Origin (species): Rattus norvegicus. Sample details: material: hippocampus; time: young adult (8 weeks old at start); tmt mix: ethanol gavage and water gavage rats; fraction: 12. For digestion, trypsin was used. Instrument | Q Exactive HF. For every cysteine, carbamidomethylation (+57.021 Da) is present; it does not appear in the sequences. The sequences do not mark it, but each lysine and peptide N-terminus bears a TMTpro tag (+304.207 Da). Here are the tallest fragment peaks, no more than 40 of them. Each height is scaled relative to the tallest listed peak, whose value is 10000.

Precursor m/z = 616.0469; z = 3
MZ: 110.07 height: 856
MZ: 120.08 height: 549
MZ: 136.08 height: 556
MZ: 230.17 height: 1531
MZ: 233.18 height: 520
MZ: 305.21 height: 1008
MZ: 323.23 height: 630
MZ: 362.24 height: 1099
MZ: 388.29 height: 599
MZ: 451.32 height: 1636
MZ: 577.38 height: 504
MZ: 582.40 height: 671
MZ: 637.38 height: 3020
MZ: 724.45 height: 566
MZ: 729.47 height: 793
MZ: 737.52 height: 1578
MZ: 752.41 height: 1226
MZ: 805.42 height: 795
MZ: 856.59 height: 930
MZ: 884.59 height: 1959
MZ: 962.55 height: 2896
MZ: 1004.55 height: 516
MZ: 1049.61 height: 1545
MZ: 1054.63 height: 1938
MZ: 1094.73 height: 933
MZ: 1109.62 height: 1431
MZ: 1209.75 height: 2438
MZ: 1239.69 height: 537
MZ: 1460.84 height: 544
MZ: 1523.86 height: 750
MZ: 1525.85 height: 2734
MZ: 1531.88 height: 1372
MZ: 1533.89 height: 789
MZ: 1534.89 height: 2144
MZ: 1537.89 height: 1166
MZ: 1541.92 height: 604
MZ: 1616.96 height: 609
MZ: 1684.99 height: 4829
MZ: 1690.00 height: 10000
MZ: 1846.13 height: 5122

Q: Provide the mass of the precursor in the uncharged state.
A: With 1.00728 as the proton mass, (m/z − 1.00728) × 3 = 1845.119 Da.

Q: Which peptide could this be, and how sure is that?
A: KFPLDGEK (confidence 99%)

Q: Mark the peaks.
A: precursor = 1846.13, y3 = 637.38, y6 = 962.55, b5 = 1209.75, b2 = 884.59, y1 = 451.32, b1 = 737.52, y7 = 1109.62, y4 = 752.41, cleaved tag = 305.21, b4 = 1094.73, a2 = 856.59, imm. F = 120.08

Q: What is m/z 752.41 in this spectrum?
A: The peak at m/z 752.41 is the ion y4, which here means the last 4 residues (DGEK), charge 1+.

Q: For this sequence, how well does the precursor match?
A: Referenced to the computed m/z of 616.0467, the error is +0.4 ppm.

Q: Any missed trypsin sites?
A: missed=1; after K1.